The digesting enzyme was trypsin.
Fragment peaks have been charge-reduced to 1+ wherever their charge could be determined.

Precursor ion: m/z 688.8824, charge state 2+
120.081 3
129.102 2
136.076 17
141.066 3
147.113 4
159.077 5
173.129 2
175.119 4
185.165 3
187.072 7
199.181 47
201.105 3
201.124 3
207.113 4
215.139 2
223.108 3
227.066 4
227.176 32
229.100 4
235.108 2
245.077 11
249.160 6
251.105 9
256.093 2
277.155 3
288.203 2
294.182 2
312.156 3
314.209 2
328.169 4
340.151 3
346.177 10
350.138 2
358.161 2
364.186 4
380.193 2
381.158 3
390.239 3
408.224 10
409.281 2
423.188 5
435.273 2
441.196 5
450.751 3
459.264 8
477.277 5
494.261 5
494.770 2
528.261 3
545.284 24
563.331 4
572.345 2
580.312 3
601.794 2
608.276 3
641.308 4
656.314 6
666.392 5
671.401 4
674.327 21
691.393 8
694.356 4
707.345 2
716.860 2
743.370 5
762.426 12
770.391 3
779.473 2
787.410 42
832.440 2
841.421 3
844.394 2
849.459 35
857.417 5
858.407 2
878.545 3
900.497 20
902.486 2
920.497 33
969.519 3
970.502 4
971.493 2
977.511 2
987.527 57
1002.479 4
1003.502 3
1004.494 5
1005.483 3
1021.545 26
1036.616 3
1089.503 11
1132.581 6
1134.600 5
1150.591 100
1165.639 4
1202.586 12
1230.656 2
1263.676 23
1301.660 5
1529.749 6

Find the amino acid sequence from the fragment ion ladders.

The uncharged mass of the precursor at m/z 688.8824 (2+) is 1375.750 Da.

y ladder, starting at 19.018 for water plus a proton, read from the C-terminus:
y1 147.113: +128.095 = K
y2 294.182: +147.069 = F
y3 408.224: +114.042 = N
y4 545.284: +137.060 = H
y5 674.327: +129.043 = E
y6 787.410: +113.083 = L/I
y7 900.497: +113.087 = L/I
y8 987.527: +87.030 = S
y9 1150.591: +163.064 = Y
y10 1263.676: +113.085 = L/I
The last y ion falls 113.08 short of MH+, which corresponds to L/I

Here is the b series, read from the N-terminus and starting from a proton (1.007):
b2 227.176: +226.169 = a mass that would fit L/I + L/I
b3 390.239: +163.063 = Y
b(n) 1230.656: +840.417 = an open gap
Beyond the last b ion, up to the whole peptide (MH+, less water): 128.09 = K

The matching sequence is ILYSILEHNFK, which has a calculated mass of 1375.750 Da. These steps cannot tell L from I.

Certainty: 0.99
Matched peaks:
imm F 120.081
y1-H2O 129.102
imm Y 136.076
y1 147.113
SI-CO internal 173.129
a2 199.181
SI internal 201.124
YS-CO internal 223.108
b2 227.176
YS internal 251.105
y2-NH3 277.155
y2 294.182
SIL internal 314.209
LYS-H2O internal 346.177
LYS internal 364.186
LEH internal 380.193
b3 390.239
y3 408.224
y7++ 450.751
b4-H2O 459.264
y4-NH3 528.261
y4 545.284
b5-H2O 572.345
y5-H2O 656.314
y5 674.327
y6-NH3 770.391
y6 787.410
y7 900.497
y8-H2O 969.519
y8-NH3 970.502
y8 987.527
y9-H2O 1132.581
y9 1150.591
b10 1230.656
y10 1263.676